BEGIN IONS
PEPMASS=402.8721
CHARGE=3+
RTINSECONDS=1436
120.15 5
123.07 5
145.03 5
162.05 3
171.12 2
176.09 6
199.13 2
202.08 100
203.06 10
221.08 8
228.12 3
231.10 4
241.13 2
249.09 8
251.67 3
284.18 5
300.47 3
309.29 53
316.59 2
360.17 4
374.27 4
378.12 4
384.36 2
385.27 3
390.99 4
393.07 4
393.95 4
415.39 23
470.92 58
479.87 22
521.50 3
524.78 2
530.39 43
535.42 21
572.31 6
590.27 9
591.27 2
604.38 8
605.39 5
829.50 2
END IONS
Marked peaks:
- 374.27: y(4)
- 251.67: y(5)^2 +K
- 309.29: y(6)^2 +D
- 829.50: y(8) +PD
- 415.39: y(8)^2
- 479.87: y(9)^2 +E
- 530.39: y(10)^2 +T
- 249.09: b(2) +FT
- 378.12: b(3) +E
- 590.27: b(5) +PD
- 470.92: y(9)-H2O^2
- 231.10: b(2)-H2O
- 360.17: b(3)-H2O
- 572.31: b(5)-H2O
- 221.08: a(2)
- 591.27: b(5) iso1
Candidates:
* FTEPDDKGGIK, 99%
PTMs: none
Formula: C53H83N13O19
Monoisotopic mass: 1205.5928 Da
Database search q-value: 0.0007
From protein: Condensation domain-containing protein (SAMN02745229_02180, A0A1M5ZDZ8)
Species: Butyrivibrio fibrisolvens
Precursor neutral mass: 1205.594 Da
Order taken from the database: P4-D5, G8-K11

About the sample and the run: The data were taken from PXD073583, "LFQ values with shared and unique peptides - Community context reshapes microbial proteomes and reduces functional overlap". Conditions of this sample: medium: YCFA medium. Protein digestion was performed with trypsin. Fragmentation was done with CID. Fragment masses are of low resolution, good to about 0.5 m/z.